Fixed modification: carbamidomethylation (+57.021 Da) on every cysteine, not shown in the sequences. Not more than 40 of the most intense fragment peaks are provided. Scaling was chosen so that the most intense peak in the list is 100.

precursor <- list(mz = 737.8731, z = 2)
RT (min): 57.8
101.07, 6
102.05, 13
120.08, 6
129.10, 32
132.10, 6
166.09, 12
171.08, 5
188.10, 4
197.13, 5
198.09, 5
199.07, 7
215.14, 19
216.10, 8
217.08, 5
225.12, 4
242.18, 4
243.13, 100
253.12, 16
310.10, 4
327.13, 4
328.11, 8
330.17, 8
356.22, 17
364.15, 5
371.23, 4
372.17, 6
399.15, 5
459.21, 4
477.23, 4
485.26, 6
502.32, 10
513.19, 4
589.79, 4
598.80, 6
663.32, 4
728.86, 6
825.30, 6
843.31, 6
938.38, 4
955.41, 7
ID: QSEADNNTLKLEL
Conf.: 0.90
Modifications: none
Elemental formula: C61H103N17O25
Theoretical neutral mass: 1473.7311 Da
Mass error: +0.4 ppm
Matched intensity: 68%
Bond coverage: 3 of 12
Protein match: Testis-specific gene 10 protein (TSGA10, Q9BZW7)
Position in protein: 433-445
Organism: Homo sapiens
Annotation: 101.07 is a1, 102.05 is imm(E), 132.10 is y1, 188.10 is a2, 197.13 is int TL-H2O, 198.09 is b2-H2O, 199.07 is b2-NH3, 215.14 is int TL, 216.10 is b2, 217.08 is int SE, 242.18 is int LK, 243.13 is y2-H2O, 327.13 is b3-H2O, 328.11 is b3-NH3, 356.22 is y3-H2O, 371.23 is int KLE, 399.15 is b4-NH3, 502.32 is y4, 513.19 is b5-H2O, 598.80 is b11-H2O(2+), 663.32 is b12-H2O(2+), 728.86 is p-H2O(2+), 843.31 is b8-NH3, 955.41 is b9-H2O

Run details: The sample derives from Homo sapiens. Sample conditions: material: ejaculated spermatozoa. Precursors were fragmented using HCD.